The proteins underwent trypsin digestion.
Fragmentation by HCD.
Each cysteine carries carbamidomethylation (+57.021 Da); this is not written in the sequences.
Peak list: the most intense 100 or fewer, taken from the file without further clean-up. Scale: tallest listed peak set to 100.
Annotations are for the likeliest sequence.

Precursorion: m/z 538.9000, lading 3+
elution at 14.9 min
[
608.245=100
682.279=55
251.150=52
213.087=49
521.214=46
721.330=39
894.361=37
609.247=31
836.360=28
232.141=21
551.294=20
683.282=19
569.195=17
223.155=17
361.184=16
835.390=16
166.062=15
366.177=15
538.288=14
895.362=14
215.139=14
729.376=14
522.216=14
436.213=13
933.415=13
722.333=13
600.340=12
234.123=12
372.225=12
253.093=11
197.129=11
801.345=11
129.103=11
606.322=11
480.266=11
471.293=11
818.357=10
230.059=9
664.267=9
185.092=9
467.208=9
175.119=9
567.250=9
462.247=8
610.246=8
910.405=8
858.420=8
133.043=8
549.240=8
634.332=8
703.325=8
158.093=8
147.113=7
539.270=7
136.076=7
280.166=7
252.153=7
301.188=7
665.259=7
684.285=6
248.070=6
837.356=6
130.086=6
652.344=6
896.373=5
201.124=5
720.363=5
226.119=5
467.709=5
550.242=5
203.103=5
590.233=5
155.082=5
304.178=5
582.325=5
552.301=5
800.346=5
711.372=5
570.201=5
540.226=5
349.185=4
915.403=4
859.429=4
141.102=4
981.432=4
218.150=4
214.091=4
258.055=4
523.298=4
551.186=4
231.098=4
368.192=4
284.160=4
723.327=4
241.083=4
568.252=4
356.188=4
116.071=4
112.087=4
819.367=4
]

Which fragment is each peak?
175.119 (y1), 232.141 (y2), 361.184 (y3), 521.214 (y4), 608.245 (y5), 721.330 (y6), 836.360 (y7), 933.415 (y8), 467.208 (y8^2), 251.150 (b2), 366.177 (b3), 567.250 (b5), 682.279 (b6), 894.361 (b8), 158.093 (y1-17), 590.233 (y5-18), 703.325 (y6-18), 915.403 (y8-18), 549.240 (b5-18), 664.267 (b6-18), 665.259 (b6-17), 223.155 (a2), 185.092 (int DP-28), 201.124 (int LS), 213.087 (int DP), 230.059 (int SC-18), 248.070 (int SC), 253.093 (int HD), 112.087 (imm. R-17), 133.043 (imm. C(cam)), 214.091 (int DP M+1), 252.153 (b2 M+1), 467.709 (y8^2 M+1), 522.216 (y4 M+1), 550.242 (b5-18 M+1), 568.252 (b5 M+1), 609.247 (y5 M+1), 610.246 (y5 M+2), 683.282 (b6 M+1), 684.285 (b6 M+2), 722.333 (y6 M+1), 895.362 (b8 M+1), 896.373 (b8 M+2)

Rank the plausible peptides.
IHDNSDPDLSCEGR
Posterior probability: 0.99

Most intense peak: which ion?
m/z 608.245, ion y5, the last 5 residues (SCEGR), charge 1+.